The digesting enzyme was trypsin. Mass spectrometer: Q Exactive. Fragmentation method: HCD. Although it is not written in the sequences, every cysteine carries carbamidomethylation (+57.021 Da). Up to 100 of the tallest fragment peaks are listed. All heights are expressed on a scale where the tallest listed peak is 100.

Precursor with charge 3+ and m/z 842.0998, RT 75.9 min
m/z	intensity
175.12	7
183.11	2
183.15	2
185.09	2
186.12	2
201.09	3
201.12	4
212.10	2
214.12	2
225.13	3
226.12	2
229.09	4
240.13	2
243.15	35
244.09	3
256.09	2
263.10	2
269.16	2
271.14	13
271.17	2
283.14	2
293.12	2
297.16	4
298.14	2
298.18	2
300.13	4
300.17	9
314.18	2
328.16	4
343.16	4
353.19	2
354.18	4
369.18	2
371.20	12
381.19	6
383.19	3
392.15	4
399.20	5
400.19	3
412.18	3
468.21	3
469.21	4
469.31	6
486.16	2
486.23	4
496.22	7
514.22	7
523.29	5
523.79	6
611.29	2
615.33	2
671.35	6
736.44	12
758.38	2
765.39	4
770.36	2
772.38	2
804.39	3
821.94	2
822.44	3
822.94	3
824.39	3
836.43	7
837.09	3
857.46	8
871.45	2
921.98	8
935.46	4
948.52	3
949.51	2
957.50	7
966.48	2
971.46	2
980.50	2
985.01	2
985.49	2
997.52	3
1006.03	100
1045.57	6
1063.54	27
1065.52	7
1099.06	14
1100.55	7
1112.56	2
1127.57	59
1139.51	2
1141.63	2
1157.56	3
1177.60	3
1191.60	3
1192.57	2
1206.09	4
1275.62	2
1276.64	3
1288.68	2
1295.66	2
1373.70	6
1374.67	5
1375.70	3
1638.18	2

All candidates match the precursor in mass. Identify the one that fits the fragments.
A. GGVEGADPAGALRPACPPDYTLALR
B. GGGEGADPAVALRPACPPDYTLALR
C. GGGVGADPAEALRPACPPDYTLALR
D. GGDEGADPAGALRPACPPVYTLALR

C, namely GGGVGADPAEALRPACPPDYTLALR. Number of matched b and y ions: 12 for A, 11 for B, 20 for C and 2 for D.

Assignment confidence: high, 99%
Fragment annotation: 175.12 (y1), 201.09 (internal AE), 214.12 (internal GGV), 243.15 (a4), 244.09 (internal GAD), 271.14 (b4), 298.14 (internal PAE), 300.17 (a5), 328.16 (b5), 343.16 (internal VGAD), 369.18 (internal PAEA), 371.20 (a6), 381.19 (b6-H2O), 399.20 (b6), 486.23 (a7), 496.22 (b7-H2O), 514.22 (b7), 523.29 (y9 2+), 523.79 (y9 2+ isotope), 736.44 (y6), 765.39 (y13 2+), 821.94 (y14 2+), 822.44 (y14 2+ isotope), 822.94 (y14 2+ 2nd isotope), 836.43 (precursor-NH3 3+), 857.46 (y15 2+), 921.98 (y16 2+), 948.52 (y8), 957.50 (y17 2+), 997.52 (y18-NH3 2+), 1006.03 (y18 2+), 1045.57 (y9), 1063.54 (y19 2+), 1099.06 (y20 2+), 1127.57 (y21 2+), 1276.64 (y11), 1373.70 (y12)